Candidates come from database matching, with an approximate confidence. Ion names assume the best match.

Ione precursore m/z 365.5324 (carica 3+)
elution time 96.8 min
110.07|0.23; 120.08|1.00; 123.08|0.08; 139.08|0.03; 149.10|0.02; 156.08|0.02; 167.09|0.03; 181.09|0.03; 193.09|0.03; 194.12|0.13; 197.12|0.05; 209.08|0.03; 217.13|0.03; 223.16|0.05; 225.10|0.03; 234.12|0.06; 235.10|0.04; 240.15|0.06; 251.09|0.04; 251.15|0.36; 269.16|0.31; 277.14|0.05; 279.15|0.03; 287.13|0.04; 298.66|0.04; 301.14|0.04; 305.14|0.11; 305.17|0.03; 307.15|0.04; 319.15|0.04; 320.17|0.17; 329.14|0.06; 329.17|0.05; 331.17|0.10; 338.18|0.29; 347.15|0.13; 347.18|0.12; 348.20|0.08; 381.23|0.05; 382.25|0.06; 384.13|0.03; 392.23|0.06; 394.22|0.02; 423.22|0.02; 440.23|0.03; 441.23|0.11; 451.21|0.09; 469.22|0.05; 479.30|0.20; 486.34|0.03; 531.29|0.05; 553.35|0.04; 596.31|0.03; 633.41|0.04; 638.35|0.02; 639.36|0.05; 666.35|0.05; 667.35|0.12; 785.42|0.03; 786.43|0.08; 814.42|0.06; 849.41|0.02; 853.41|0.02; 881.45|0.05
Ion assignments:
| m/z | ion |
|---|---|
| 120.08 | imm. F |
| 251.15 | b2 |
| 269.16 | y2 |
| 338.18 | b3 |
| 110.07 | imm. H |
| 479.30 | y4 |
| 320.17 | b3-H2O |
| 441.23 | a4 |
| 451.21 | b4-H2O |
| 348.20 | internal PLH |
| 382.25 | y3 |
| 240.15 | y4++ |
| 223.16 | a2 |
| 469.22 | b4 |
| 225.10 | internal HS |
What it could be:
  IHSMFPLHL (confidence 0.99)
Modified residues: none; Calculated monoisotopic mass: 1093.5743 Da; Matched intensity: 56%; Bonds covered: 6 of 8; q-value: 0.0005; Source protein: Serine/threonine-protein phosphatase 6 regulatory ankyrin repeat subunit B (ANKRD44, Q8N8A2); Location: 370-378; Taxon: Homo sapiens

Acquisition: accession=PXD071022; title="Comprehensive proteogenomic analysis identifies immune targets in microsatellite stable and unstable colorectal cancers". Derived from Homo sapiens. HLA class I immunopeptidomics of primary colorectal tumours was combined with matched RNA-seq. The aim was to find tumour-associated and aberrantly expressed tumour-specific antigens, and to test whether microsatellite-stable tumours are antigen poor compared with microsatellite-unstable ones. Each tumour gave one immunoprecipitation, injected twice. Sample details: material: primary tumor tissue (colon); clinical group: colorectal adenocarcinoma; extract: HLA class I peptides (W6/32 immunoprecipitation). The peptides were measured without protease digestion. The peptides were measured on Orbitrap Ascend.